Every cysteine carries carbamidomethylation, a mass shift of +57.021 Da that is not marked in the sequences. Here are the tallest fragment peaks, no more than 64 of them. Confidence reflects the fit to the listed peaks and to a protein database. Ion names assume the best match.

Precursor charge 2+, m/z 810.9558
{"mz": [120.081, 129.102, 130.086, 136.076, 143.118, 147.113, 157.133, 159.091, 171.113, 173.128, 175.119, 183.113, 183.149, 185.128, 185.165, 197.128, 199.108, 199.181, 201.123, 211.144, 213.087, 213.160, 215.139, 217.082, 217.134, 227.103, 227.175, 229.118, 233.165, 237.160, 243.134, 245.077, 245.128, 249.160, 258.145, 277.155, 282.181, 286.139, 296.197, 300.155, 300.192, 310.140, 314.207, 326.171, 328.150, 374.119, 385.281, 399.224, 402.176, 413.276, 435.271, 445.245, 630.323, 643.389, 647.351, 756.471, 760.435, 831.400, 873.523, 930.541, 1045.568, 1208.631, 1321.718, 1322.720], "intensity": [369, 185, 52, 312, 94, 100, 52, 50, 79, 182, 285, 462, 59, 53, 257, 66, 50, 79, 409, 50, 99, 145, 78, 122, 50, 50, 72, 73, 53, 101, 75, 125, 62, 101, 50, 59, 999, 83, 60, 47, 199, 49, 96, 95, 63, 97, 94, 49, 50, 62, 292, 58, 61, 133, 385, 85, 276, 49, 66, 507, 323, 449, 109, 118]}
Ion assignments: y1 at 175.119, y3 at 435.271, y5 at 647.351, y6 at 760.435, y7 at 873.523, y8 at 930.541, y9 at 1045.568, y10 at 1208.631, y11 at 1321.718, b2 at 201.123, b3 at 300.192, b4 at 413.276, y5-17 at 630.323, b2-18 at 183.113, b3-18 at 282.181, a2 at 173.128, a4 at 385.281, internal GI-28 at 143.118, internal GI at 171.113, internal LP-28 at 183.149, internal VI-28 at 185.165, internal IL-28 at 199.181, internal LP at 211.144, internal PD at 213.087, internal VI at 213.160, internal IL at 227.175, internal DL at 229.118, internal IY-28 at 249.160, internal IY at 277.155, internal DGI at 286.139, internal TVI-18 at 296.197, internal TVI at 314.207, internal LPD at 326.171, internal DGIL at 399.224, immonium F at 120.081, immonium Y at 136.076, y11 13C at 1322.720
Top candidate: VTVIYDGILPDLFR (prob. 99%)
Modified residues: none
Monoisotopic mass: 1619.8923 Da
Bond coverage: 10 of 13
Protein: Cytochrome c-type biogenesis protein CcmE (ccmE, B6EJ35)
Measured neutral mass: 1619.897 Da

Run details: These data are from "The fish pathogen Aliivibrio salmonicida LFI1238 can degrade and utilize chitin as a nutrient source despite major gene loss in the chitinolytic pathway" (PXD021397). The material is from Aliivibrio salmonicida LFI1238. Protein cleavage by trypsin. Instrument used: Q Exactive. Fragmentation used: HCD.